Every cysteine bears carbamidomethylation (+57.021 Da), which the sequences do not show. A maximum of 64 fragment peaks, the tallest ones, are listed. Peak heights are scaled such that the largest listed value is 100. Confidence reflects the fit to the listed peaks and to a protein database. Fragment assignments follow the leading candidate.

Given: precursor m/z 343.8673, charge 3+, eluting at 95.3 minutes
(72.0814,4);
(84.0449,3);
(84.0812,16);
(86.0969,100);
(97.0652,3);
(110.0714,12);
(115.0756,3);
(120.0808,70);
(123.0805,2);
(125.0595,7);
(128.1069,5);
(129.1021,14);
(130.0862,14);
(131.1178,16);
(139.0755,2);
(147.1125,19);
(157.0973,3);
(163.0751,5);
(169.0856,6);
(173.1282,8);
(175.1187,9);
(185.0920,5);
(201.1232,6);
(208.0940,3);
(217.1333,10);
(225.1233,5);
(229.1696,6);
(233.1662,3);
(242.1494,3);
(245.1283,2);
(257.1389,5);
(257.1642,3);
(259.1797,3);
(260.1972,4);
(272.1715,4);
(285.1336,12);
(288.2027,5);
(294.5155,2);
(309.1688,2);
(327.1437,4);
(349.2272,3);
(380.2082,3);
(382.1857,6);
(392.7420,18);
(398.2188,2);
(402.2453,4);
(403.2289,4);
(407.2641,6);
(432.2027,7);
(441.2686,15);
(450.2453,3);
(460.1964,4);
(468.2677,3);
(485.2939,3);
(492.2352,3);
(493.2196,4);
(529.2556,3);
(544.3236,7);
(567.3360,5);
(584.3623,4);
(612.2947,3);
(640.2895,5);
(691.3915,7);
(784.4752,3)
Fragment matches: {"147.1125": "y1 +K", "260.1972": "y2 +I", "407.2641": "y3 +F", "544.3236": "y4 +H", "691.3915": "y5 +F", "242.1494": "b2 +IQ", "129.1021": "y1-H2O", "130.0862": "y1-NH3", "450.2453": "y7-NH3^2", "225.1233": "b2-NH3", "217.1333": "int(PF-CO)", "245.1283": "int(PF)", "257.1389": "int(FH-CO)", "285.1336": "int(FH)", "382.1857": "int(PFH)", "398.2188": "int(HFI)", "432.2027": "int(FHF)", "529.2556": "int(PFHF)", "84.0449": "Q-NH3 immonium", "84.0812": "K-NH3 immonium", "86.0969": "L/I immonium", "110.0714": "H immonium", "120.0808": "F immonium"}
Ranked matches:
1. IQPFHFIK (almost certain, 99%)
Formula: C52H76N12O10
Mass error: -0.6 ppm
Source protein: F-box only protein 22 (Fbxo22, Q78JE5)
Residues: 186-193
Organism: Mus musculus
Neutral mass: 1028.580 Da

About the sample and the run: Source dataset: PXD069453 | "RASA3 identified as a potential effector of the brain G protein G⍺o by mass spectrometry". The biological source of the sample is Mus musculus. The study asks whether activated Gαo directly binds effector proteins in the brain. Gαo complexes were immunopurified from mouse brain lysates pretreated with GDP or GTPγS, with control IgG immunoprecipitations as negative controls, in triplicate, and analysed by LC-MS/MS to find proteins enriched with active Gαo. Experimental condition: material: whole brain lysate immunoprecipitate; treatment: anti-Gαo IP, GDP; dose: 100 µM nucleotide; extract: gel plug in-gel tryptic digest. Enzymatic digestion was performed using trypsin. MS used: Q Exactive Plus.